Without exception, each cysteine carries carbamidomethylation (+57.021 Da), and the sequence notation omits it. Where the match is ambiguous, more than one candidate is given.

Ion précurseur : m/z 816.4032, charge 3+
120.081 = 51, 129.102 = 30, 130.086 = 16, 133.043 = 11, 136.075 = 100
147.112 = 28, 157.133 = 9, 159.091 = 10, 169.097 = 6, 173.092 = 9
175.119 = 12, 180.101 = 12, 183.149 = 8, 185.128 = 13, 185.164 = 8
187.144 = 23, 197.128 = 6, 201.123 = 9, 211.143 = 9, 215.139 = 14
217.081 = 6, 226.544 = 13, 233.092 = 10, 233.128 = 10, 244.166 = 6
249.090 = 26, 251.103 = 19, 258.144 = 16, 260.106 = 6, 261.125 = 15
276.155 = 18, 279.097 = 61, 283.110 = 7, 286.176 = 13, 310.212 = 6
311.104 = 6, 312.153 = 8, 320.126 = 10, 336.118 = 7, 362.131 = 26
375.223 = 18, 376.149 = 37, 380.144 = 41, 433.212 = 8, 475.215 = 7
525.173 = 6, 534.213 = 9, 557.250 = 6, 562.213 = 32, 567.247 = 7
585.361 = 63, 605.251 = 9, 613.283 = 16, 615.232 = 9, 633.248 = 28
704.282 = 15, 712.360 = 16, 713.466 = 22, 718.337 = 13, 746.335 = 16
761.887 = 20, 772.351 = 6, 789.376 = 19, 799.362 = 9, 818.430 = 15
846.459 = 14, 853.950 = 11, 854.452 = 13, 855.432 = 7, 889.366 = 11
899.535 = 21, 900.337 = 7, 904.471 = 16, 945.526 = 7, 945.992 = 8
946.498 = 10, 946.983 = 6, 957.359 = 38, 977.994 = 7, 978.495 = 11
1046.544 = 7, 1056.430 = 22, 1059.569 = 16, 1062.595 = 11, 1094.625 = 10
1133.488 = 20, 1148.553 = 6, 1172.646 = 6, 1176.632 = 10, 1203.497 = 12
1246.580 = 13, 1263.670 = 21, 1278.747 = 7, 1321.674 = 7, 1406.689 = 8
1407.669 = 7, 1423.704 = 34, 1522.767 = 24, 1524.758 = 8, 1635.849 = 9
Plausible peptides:
1) YDTLM[Oxidation]TAIVCSNYWKPIVEK (confident, 99%)
Modified residues: oxidation on M5
Calculated mass: 2446.1913 Da
Precursor mass error: -1.4 ppm
Matched intensity: 58%
Precursor neutral mass: 2446.188 Da
Peak labels:
129.102,y1-H2O
130.086,y1-NH3
133.043,immonium C(cam)
136.075,immonium Y
147.112,y1
157.133,internal AI-CO
159.091,immonium W
173.092,internal TA
183.149,internal PI-CO
185.128,internal AI
187.144,internal TL-CO
197.128,internal TL-H2O
211.143,internal PI
215.139,internal TL
217.081,internal DT
249.090,internal M[Oxidation]T
251.103,a2
258.144,y2-H2O
260.106,internal VC
261.125,internal LM[Oxidation]
276.155,y2
279.097,b2
286.176,internal TAI
310.212,internal PIV
320.126,internal M[Oxidation]TA
362.131,b3-H2O
375.223,y3
380.144,b3
433.212,internal LM[Oxidation]TA
475.215,b4-H2O
525.173,internal CSNY
585.361,y5
712.360,y11^2+
761.887,y12^2+
818.430,y13^2+
853.950,y14^2+
854.452,y14^2+ M+1
899.535,y7
904.471,y15^2+
945.992,y16-CH4SO^2+
946.498,y16-CH4SO^2+ M+1
977.994,y16^2+
978.495,y16^2+ M+1
1062.595,y8
1176.632,y9
1263.670,y10
1406.689,y11-NH3
1423.704,y11
1522.767,y12
1635.849,y13

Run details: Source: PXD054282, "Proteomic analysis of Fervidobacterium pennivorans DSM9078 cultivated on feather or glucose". Sample organism: Fervidobacterium pennivorans DSM 9078. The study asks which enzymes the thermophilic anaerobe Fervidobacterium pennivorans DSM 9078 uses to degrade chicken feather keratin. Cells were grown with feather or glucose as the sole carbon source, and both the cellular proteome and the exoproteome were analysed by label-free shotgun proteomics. Conditions of this sample: strain: DSM 9078; genome: CP003260. For digestion, trypsin was used. The measurements were made on Orbitrap Exploris 480.